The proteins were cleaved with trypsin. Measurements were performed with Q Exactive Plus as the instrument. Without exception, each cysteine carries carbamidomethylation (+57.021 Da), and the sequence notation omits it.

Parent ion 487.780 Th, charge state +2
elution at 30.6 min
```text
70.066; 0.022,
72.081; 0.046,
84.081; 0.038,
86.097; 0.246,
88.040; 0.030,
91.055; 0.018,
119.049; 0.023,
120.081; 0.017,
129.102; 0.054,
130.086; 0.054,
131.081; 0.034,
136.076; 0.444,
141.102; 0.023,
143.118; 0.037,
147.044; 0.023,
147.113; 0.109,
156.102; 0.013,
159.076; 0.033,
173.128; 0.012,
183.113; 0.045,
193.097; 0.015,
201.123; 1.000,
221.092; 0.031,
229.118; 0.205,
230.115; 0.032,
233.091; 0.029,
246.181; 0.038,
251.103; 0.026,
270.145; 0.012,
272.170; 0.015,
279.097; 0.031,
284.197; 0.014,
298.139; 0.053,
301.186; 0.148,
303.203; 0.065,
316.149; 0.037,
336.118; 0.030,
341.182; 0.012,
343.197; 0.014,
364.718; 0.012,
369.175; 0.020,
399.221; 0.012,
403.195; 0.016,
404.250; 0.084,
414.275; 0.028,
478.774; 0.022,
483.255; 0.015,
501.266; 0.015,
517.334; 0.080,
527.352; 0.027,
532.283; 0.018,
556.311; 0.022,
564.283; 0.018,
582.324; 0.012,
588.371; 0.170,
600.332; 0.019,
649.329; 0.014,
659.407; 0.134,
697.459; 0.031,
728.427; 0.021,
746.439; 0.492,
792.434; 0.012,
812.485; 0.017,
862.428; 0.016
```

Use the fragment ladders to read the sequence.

The precursor, m/z 487.780 with charge state 2+, has neutral mass 973.545 Da.

y fragments, read from the C-terminus, starting with one water and one proton (19.018):
y1 147.113: +128.095 = K
y2 246.181: +99.068 = V
y3 303.203: +57.022 = G
y4 404.250: +101.047 = T
y5 517.334: +113.084 = L/I
y6 588.371: +71.037 = A
y7 659.407: +71.036 = A
y8 746.439: +87.032 = S
Remainder from the last y ion to MH+: 228.11 = a gap that may be D + L/I, or E + V (this step gives no order)

The b series goes from the N-terminus, and its starting value is a proton (1.007):
b2 229.118: +228.111 = a gap that may be D + L/I, or E + V, or M + P (this step gives no order)
b3 316.149: +87.031 = S

These singly charged ions give only part of the sequence: [228.111 Da]SAALTGVK. Each L may be isoleucine.

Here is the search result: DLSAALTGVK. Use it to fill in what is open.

The gap of 228.111 is DL, calculated 228.111.
Peptide mass: 973.544 Da (calculated).

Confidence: near certain
Fragment assignments: 72.081 is imm V, 84.081 is imm K-NH3, 86.097 is imm L/I, 88.040 is a(1), 129.102 is y(1)-H2O, 130.086 is y(1)-NH3, 131.081 is internal SA-CO, 147.113 is y(1), 159.076 is internal SA, 201.123 is a(2), 229.118 is b(2), 230.115 is internal SAA, 246.181 is y(2), 298.139 is b(3)-H2O, 303.203 is y(3), 316.149 is b(3), 343.197 is internal LSAA, 364.718 is y(8)-H2O++, 369.175 is b(4)-H2O, 404.250 is y(4), 478.774 is precursor-H2O++, 517.334 is y(5), 588.371 is y(6), 659.407 is y(7), 728.427 is y(8)-H2O, 746.439 is y(8)
Looks chimeric with: YDGIILPGK (2+, m/z 488.28): 279.097 is b(2), 301.186 is y(3), 336.118 is b(3), 527.352 is y(5), 697.459 is y(7), 812.485 is y(8)